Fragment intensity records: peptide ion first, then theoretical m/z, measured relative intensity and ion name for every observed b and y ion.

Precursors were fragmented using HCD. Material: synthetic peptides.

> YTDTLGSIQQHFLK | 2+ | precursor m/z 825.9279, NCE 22
* {147.113, 24} "y1"
* {407.265, 11} "y3"
* {481.193, 23} "b4"
* {544.324, 12} "y4"
* {594.277, 25} "b5"
* {636.359, 13} "y11++"
* {693.872, 29} "y12++"
* {738.330, 9} "b7"
* {744.396, 13} "y13++"
* {800.441, 26} "y6"
* {913.525, 12} "y7"
* {1057.579, 100} "y9"
* {1170.663, 14} "y10"

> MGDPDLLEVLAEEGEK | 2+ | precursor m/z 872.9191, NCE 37
* {147.113, 53} "y1"
* {189.069, 12} "b2"
* {304.096, 59} "b3"
* {333.177, 51} "y3"
* {462.219, 71} "y4"
* {591.262, 45} "y5"
* {629.260, 31} "b6"
* {662.299, 76} "y6"
* {775.383, 92} "y7"
* {874.452, 71} "y8"
* {1003.494, 100} "y9"
* {1116.578, 72} "y10"
* {1229.662, 23} "y11"

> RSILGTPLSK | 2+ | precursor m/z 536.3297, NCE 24
* {147.113, 29} "y1"
* {234.145, 51} "y2"
* {363.219, 14} "b7++"
* {444.282, 32} "y4"
* {463.277, 7} "b9++"
* {527.330, 100} "b5"
* {628.378, 51} "b6"
* {838.515, 59} "b8"
* {915.551, 5} "y9"
* {925.547, 42} "b9"

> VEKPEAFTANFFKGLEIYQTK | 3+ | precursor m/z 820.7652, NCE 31
* {147.113, 13} "y1"
* {229.118, 12} "b2"
* {248.160, 14} "y2"
* {376.219, 11} "y3"
* {539.282, 13} "y4"
* {583.309, 5} "b5"
* {652.366, 7} "y5"
* {781.409, 6} "y6"
* {903.975, 11} "y15++"
* {939.493, 10} "y16++"
* {951.515, 41} "y8"
* {1004.015, 10} "y17++"
* {1052.541, 100} "y18++"
* {1079.609, 13} "y9"
* {1087.542, 7} "b10"
* {1116.589, 13} "y19++"
* {1226.678, 12} "y10"
* {1373.746, 8} "y11"

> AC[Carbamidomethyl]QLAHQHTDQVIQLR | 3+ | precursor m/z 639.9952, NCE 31
* {175.119, 30} "y1"
* {232.075, 70} "b2"
* {360.134, 42} "b3"
* {416.262, 25} "y3"
* {473.218, 20} "b4"
* {473.719, 17} "b8++"
* {524.243, 10} "b9++"
* {529.346, 54} "y4"
* {544.255, 11} "b5"
* {555.307, 16} "y9++"
* {581.757, 26} "b10++"
* {619.336, 11} "y10++"
* {628.414, 36} "y5"
* {645.786, 28} "b11++"
* {681.314, 13} "b6"
* {687.865, 75} "y11++"
* {723.384, 92} "y12++"
* {756.473, 45} "y6"
* {779.926, 100} "y13++"
* {809.372, 14} "b7"
* {843.955, 64} "y14++"
* {871.500, 49} "y7"
* {923.971, 11} "y15++"
* {946.431, 11} "b8"
* {972.547, 59} "y8"
* {1109.606, 49} "y9"
* {1237.665, 22} "y10"

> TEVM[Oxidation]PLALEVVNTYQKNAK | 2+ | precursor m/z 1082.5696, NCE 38
* {147.113, 4} "y1"
* {218.150, 4} "y2"
* {231.098, 100} "b2"
* {330.166, 68} "b3"
* {332.193, 19} "y3"
* {460.288, 19} "y4"
* {477.201, 18} "b4"
* {588.346, 8} "y5"
* {751.410, 8} "y6"
* {852.457, 11} "y7"
* {966.500, 23} "y8"
* {1065.569, 25} "y9"
* {1164.637, 8} "y10"
* {1293.680, 13} "y11"
* {1406.764, 17} "y12"

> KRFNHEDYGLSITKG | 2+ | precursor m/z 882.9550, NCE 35
* {204.134, 86} "y2"
* {285.203, 12} "b2"
* {305.182, 50} "y3"
* {418.266, 6} "y4"
* {432.272, 4} "b3"
* {464.225, 67} "b7++"
* {505.298, 8} "y5"
* {545.757, 34} "b8++"
* {574.268, 100} "b9++"
* {630.810, 40} "b10++"
* {674.326, 31} "b11++"
* {683.374, 22} "b5"
* {812.416, 21} "b6"
* {838.467, 4} "y8"

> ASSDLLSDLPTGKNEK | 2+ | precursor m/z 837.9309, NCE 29
* {147.113, 5} "y1"
* {159.076, 8} "b2"
* {246.108, 1} "b3"
* {276.155, 4} "y2"
* {361.135, 30} "b4"
* {390.198, 13} "y3"
* {443.753, 1} "y8++"
* {474.219, 36} "b5"
* {501.267, 1} "y9++"
* {518.293, 4} "y4"
* {544.783, 4} "y10++"
* {575.315, 11} "y5"
* {587.304, 17} "b6"
* {601.325, 8} "y11++"
* {657.867, 11} "y12++"
* {674.336, 3} "b7"
* {676.362, 6} "y6"
* {700.357, 1} "b14++"
* {715.380, 7} "y13++"
* {758.896, 14} "y14++"
* {764.878, 1} "b15++"
* {773.415, 100} "y7"
* {789.362, 14} "b8"
* {802.412, 5} "y15++"
* {886.499, 40} "y8"
* {902.447, 7} "b9"
* {1001.526, 25} "y9"
* {1088.558, 91} "y10"
* {1100.547, 1} "b11"
* {1201.642, 46} "y11"
* {1285.663, 1} "b13"
* {1314.726, 7} "y12"
* {1399.706, 1} "b14"
* {1429.753, 3} "y13"
* {1516.785, 2} "y14"
* {1528.749, 3} "b15"

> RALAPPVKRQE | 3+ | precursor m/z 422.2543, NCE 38
* {148.060, 1} "y1"
* {206.637, 1} "b4++"
* {228.146, 3} "b2"
* {255.163, 3} "b5++"
* {276.119, 1} "y2"
* {280.661, 1} "y4++"
* {303.690, 1} "b6++"
* {330.195, 1} "y5++"
* {341.230, 17} "b3"
* {353.224, 1} "b7++"
* {378.722, 5} "y6++"
* {412.267, 100} "b4"
* {427.248, 4} "y7++"
* {432.220, 5} "y3"
* {495.322, 1} "b9++"
* {509.319, 2} "b5"
* {560.315, 17} "y4"
* {659.383, 12} "y5"
* {705.441, 1} "b7"
* {756.436, 28} "y6"
* {853.489, 2} "y7"
* {924.526, 1} "y8"

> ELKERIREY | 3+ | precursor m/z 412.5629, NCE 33
* {182.081, 7} "y1"
* {243.134, 1} "b2"
* {290.658, 1} "y4++"
* {311.124, 1} "y2"
* {328.690, 1} "b5++"
* {368.709, 16} "y5++"
* {371.229, 1} "b3"
* {385.232, 1} "b6++"
* {433.230, 53} "y6++"
* {463.283, 9} "b7++"
* {467.225, 5} "y3"
* {497.277, 100} "y7++"
* {527.804, 23} "b8++"
* {553.819, 22} "y8++"
* {580.309, 7} "y4"
* {736.410, 1} "y5"

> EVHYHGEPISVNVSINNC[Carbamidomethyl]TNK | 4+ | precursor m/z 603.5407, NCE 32
* {147.113, 12} "y1"
* {229.118, 4} "b2"
* {261.156, 13} "y2"
* {265.124, 1} "b4++"
* {318.642, 1} "y5++"
* {362.203, 11} "y3"
* {366.177, 7} "b3"
* {375.664, 3} "y6++"
* {426.685, 10} "b7++"
* {432.206, 4} "y7++"
* {454.886, 1} "b12+++"
* {475.212, 25} "b8++"
* {475.722, 15} "y8++"
* {516.920, 2} "b14+++"
* {522.234, 17} "y4"
* {525.256, 2} "y9++"
* {529.241, 4} "b4"
* {531.754, 27} "b9++"
* {575.270, 54} "b10++"
* {624.804, 19} "b11++"
* {636.277, 28} "y5"
* {666.299, 6} "b5"
* {681.826, 68} "b12++"
* {723.321, 6} "b6"
* {731.360, 12} "b13++"
* {731.870, 12} "y13++"
* {750.320, 100} "y6"
* {774.876, 5} "b14++"
* {852.363, 41} "b7"
* {863.404, 41} "y7"
* {949.416, 2} "b8"
* {950.436, 51} "y8"
* {1049.504, 5} "y9"
* {1062.500, 14} "b9"
* {1149.532, 6} "b10"
* {1163.547, 2} "y10"
* {1248.601, 6} "b11"
* {1362.644, 1} "b12"

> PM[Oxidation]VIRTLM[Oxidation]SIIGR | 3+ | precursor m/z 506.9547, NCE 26
* {175.119, 4} "y1"
* {232.140, 2} "y2"
* {245.095, 30} "b2"
* {307.178, 2} "b5++"
* {344.164, 7} "b3"
* {345.224, 10} "y3"
* {346.692, 2} "y6++"
* {357.702, 3} "b6++"
* {414.244, 10} "b7++"
* {457.248, 2} "b4"
* {458.309, 3} "y4"
* {487.762, 13} "b8++"
* {531.278, 7} "b9++"
* {531.808, 10} "y9++"
* {545.341, 13} "y5"
* {587.820, 3} "b10++"
* {588.350, 33} "y10++"
* {637.884, 100} "y11++"
* {644.362, 1} "b11++"
* {692.376, 6} "y6"
* {711.402, 50} "y12++"
* {827.481, 2} "b7"

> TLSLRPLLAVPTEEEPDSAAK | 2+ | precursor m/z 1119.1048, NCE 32
* {147.113, 25} "y1"
* {218.150, 22} "y2"
* {289.187, 12} "y3"
* {376.219, 43} "y4"
* {571.356, 19} "b5"
* {588.299, 66} "y6"
* {717.341, 11} "y7"
* {894.577, 14} "b8"
* {965.614, 15} "b9"
* {1012.039, 8} "y19++"
* {1064.683, 100} "b10"
* {1173.527, 45} "y11"
* {1391.826, 9} "b13"
* {1520.868, 15} "b14"
* {1649.911, 53} "b15"
* {1861.991, 20} "b17"
* {1949.023, 8} "b18"